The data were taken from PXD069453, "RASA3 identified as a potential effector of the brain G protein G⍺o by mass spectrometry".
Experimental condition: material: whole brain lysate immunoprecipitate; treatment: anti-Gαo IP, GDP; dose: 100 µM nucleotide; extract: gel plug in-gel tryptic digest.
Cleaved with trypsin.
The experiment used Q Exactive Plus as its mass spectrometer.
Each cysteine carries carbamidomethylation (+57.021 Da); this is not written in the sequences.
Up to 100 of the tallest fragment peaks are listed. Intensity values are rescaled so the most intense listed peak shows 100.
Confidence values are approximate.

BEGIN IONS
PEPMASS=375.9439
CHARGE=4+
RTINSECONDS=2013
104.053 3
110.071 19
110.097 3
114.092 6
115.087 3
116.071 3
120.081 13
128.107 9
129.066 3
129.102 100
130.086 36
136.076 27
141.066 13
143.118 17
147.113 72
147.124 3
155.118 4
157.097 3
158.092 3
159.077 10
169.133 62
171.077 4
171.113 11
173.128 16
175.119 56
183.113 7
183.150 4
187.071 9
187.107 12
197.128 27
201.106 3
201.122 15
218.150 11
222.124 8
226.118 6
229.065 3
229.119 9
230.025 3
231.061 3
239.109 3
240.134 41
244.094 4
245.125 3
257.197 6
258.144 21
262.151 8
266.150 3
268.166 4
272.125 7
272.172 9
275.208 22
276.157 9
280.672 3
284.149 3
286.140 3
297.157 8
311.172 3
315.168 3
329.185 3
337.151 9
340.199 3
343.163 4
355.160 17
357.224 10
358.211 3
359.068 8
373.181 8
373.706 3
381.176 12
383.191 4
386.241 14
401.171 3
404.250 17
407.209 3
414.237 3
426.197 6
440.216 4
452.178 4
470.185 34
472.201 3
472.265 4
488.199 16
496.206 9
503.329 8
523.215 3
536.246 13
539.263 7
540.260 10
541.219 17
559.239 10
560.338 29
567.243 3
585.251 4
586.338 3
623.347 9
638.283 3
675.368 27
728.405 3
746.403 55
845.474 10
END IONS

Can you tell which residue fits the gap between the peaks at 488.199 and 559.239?
With a residue mass of 71.037, alanine (A) matches the gap of 71.040.

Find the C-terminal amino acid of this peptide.
Lysine, i.e. K.

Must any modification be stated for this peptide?
No, none.

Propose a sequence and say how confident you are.
EKDDAPVADGVEKK, 99%

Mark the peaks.
y1 147.113
y2 275.208
y3 404.250
y5 560.338
y5^2+ 280.672
y6 675.368
y7 746.403
y7^2+ 373.706
y8 845.474
b2 258.144
b4 488.199
b5 559.239
y1-H2O 129.102
y1-NH3 130.086
y2-H2O 257.197
y3-H2O 386.241
y6-H2O^2+ 329.185
y8-H2O^2+ 414.237
b2-H2O 240.134
b3-H2O 355.160
b4-H2O 470.185
b5-H2O 541.219
b6-H2O 638.283
b11-H2O^2+ 540.260
int ADG 244.094
int APV 268.166
int DGV 272.125
int VAD 286.140
int VADG 343.163
int DAPV 383.191
int PVADG 440.216

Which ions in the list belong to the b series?
b2, b4 and b5.

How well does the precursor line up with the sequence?
theoretical_mz=375.9440; error=-0.2 ppm.

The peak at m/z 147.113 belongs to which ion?
For m/z 147.113, the assignment is y1: the last residue (K), charge 1+.